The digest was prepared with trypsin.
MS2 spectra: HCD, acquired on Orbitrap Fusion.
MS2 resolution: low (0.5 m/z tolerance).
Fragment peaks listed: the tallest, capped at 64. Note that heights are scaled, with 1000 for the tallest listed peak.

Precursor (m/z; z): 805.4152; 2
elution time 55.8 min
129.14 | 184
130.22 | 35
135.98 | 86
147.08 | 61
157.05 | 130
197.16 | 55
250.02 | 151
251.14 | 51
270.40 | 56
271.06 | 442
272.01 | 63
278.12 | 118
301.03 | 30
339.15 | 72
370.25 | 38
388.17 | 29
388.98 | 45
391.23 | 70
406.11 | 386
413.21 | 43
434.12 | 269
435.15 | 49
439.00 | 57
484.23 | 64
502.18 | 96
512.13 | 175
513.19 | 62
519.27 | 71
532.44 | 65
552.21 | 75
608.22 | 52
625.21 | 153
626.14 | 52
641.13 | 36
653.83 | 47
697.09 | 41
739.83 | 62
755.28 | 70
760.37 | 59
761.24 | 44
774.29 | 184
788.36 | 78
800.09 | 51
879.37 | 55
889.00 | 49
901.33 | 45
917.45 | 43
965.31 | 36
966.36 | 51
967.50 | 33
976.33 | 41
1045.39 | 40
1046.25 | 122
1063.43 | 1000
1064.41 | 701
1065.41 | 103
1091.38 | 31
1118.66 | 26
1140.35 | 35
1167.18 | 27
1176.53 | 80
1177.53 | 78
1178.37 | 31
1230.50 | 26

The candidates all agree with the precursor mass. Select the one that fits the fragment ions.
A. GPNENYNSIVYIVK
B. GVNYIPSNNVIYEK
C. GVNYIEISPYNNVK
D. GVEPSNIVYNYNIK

Select B (GVNYIPSNNVIYEK). Count the b and y ions that match: 2 for A, 12 for B, 7 for C and 4 for D.

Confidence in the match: confident
Fragment ions:
a2 or y1-H2O	129.14
Y immonium	135.98
y1	147.08
b2	157.05
b3	271.06
a4	406.11
b4	434.12
b4 iso1	435.15
y3	439.00
a5	519.27
y4	552.21
y7	879.37
y8	966.36
y8 iso1	967.50
y9-H2O	1045.39
y9	1063.43
y9 iso1	1064.41
y10	1176.53